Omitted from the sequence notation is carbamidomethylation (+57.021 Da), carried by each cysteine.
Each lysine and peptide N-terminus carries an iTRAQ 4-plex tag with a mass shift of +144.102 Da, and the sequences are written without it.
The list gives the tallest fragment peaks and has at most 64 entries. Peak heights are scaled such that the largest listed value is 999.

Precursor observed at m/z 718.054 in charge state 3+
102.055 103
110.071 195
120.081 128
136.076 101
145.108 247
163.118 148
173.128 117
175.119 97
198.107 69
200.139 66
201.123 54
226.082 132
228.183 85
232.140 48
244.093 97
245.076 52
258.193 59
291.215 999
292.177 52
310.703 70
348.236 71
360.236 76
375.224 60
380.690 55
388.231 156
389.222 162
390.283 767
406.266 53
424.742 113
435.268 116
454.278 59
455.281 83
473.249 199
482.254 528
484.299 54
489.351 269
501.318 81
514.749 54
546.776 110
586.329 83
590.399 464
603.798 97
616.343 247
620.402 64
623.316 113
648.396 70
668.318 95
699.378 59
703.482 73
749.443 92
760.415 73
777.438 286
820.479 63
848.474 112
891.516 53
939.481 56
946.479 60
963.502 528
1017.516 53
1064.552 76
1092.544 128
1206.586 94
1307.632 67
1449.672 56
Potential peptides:
1. RVTFEADENENITVVK	confident
Modifications: only the fixed ones
Matched intensity: 73%
Backbone bonds with an ion: 12 of 15
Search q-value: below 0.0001
Species: Mus musculus
Neutral mass: 2151.140 Da
Identified fragments:
y1	291.22
y2	390.28
b7	963.50
b7++	482.25
y4	590.40
b5	777.44
y3	489.35
intact tag	145.11
b7-H2O++	473.25
b5++	389.22
int. EN-H2O	226.08
immonium F	120.08
b8	1092.54
int. VT-CO	173.13
b6++	424.74
b6	848.47
b8++	546.78
immonium E	102.06
int. EN	244.09
b9++	603.80
b10++	668.32
b9	1206.59
a5	749.44
y9-H2O++	586.33
a8	1064.55
b5-NH3	760.42
y5	703.48
b4	648.40
a4	620.40
a6	820.48
b7-NH3	946.48
b11	1449.67
int. VT	201.12
b3-NH3	484.30
int. DE	245.08

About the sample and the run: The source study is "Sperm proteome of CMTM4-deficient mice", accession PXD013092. This one is from Mus musculus. The proteins had been digested by trypsin. Instrument | Q Exactive.